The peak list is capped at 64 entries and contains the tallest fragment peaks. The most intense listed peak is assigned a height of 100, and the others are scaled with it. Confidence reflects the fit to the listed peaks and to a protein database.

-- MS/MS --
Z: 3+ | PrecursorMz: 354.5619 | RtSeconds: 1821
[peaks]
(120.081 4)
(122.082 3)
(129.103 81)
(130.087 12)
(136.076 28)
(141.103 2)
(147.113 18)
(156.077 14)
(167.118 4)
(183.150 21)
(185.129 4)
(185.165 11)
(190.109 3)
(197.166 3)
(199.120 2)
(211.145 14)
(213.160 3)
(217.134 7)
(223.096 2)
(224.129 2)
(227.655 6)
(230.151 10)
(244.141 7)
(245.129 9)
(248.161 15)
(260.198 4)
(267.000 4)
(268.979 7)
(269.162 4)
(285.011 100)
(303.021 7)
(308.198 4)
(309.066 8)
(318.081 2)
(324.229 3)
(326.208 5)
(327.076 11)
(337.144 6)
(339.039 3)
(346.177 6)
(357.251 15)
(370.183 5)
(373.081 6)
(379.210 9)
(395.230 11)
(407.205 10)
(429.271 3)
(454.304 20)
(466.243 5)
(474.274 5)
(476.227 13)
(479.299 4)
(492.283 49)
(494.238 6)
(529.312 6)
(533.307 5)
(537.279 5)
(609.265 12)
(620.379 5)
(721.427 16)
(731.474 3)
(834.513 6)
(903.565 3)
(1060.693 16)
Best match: KVITKPFTK
Match probability: 0.99
Competing matches: nothing close
Modified residues: none; Theoretical neutral mass: 1060.6645 Da; Precursor mass error: -0.6 ppm; Backbone bonds with an ion: 7 of 8; Order not fixed by the main ion series: K1-V2
Annotated peaks:
120.081 F immonium
129.103 y1-H2O
130.087 y1-NH3
147.113 y1
211.145 b2-NH3
230.151 y2-H2O
248.161 y2
324.229 b3-NH3
346.177 int PFT
395.230 y3
474.274 y4-H2O
492.283 y4
620.379 y5
721.427 y6
834.513 y7
Another precursor seems to contribute: RSYSDPPLK [z=3] - b2 244.141, y2 260.198, y3 357.251, b3 407.205, y4 454.304, b4 494.238, b5 609.265

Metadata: This sample is of Homo sapiens origin. Experimental condition: material: lung tumor tissue; clinical group: non-small cell lung carcinoma; extract: MHC class I immunoprecipitation (W6/32), eluted peptides. Take into account that no protease digestion was applied to these peptides. Instrument | orbitrap.